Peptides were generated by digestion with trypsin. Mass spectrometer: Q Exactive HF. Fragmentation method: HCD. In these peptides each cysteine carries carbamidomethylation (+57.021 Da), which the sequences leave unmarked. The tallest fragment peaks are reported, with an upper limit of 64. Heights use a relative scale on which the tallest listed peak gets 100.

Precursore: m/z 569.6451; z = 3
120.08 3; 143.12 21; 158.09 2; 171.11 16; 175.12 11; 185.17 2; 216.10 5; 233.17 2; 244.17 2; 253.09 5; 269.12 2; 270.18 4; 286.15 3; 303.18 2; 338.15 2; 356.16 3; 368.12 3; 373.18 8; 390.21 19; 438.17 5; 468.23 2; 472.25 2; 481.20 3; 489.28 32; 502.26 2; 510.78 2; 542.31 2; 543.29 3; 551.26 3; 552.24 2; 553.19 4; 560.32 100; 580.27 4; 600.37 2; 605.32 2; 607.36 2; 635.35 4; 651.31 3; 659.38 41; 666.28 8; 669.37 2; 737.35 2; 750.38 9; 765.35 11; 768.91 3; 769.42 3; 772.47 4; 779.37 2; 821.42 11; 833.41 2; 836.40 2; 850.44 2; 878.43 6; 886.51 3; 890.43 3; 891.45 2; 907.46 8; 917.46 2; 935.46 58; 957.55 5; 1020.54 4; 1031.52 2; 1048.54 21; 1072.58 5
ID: AVVLDHDANIVAVSQR
Chance of being right: 99%
Mods: none; Elemental formula: C73H123N23O24; Monoisotopic mass: 1705.9111 Da; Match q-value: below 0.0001
Labelled peaks: 143.12 is a2; 158.09 is y1-NH3; 171.11 is b2; 175.12 is y1; 216.10 is int SQ; 253.09 is int DH; 270.18 is b3; 286.15 is y2-NH3; 303.18 is y2; 368.12 is int DHD; 373.18 is y3-NH3; 390.21 is y3; 438.17 is int HDAN; 468.23 is b9++; 472.25 is y4-NH3; 481.20 is int LDHD; 489.28 is y4; 542.31 is y5-H2O; 543.29 is y5-NH3; 560.32 is y5; 605.32 is y11++; 607.36 is a6; 635.35 is b6; 659.38 is y6; 750.38 is b7; 768.91 is y14++; 769.42 is y14++ iso1; 772.47 is y7; 821.42 is b8; 886.51 is y8; 907.46 is a9; 917.46 is b9-H2O; 935.46 is b9; 957.55 is y9; 1020.54 is a10; 1031.52 is b10-NH3; 1048.54 is b10; 1072.58 is y10